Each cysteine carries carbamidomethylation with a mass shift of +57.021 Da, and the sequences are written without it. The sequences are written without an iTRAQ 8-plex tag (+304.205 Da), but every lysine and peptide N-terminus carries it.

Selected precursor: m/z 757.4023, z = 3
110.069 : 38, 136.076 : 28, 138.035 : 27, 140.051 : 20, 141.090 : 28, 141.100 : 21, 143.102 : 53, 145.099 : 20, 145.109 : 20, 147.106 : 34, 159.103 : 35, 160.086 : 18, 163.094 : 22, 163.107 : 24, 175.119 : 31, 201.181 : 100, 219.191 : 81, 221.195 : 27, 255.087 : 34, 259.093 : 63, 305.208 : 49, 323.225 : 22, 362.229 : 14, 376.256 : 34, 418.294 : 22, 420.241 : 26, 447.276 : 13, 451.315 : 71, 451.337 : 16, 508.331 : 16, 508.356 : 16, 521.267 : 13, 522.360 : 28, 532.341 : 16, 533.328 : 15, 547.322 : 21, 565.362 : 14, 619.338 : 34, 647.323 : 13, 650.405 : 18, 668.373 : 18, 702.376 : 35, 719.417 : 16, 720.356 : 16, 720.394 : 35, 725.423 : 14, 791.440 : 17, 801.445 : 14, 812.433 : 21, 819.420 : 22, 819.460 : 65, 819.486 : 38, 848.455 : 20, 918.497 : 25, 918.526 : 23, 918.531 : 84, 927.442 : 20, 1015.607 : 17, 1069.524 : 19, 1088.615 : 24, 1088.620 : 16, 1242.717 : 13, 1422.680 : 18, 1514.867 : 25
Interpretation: AAGDTVVIGLAADSGCGK - 0.99
Error: -15.3 ppm | Share of listed intensity explained: 23% | Backbone bonds with an ion: 12 of 17 | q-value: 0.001 | Taxon: Arachis hypogaea | Observed mass: 2269.185 Da | Residues the ladder does not order: A2-D4, I8-G9, S14-G15
Interpreted peaks:
  451.315 y1
  508.331 y2
  668.373 y3
  812.433 y5
  927.442 y6
  1069.524 y8
  376.256 b1
  619.338 b4
  720.394 b5
  819.460 b6
  918.526 b7
  1088.620 b9
  702.376 b5-H2O
  801.445 b6-H2O

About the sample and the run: The sample was prepared from Arachis hypogaea. The proteins were cleaved with trypsin. Spectra from TripleTOF 5600.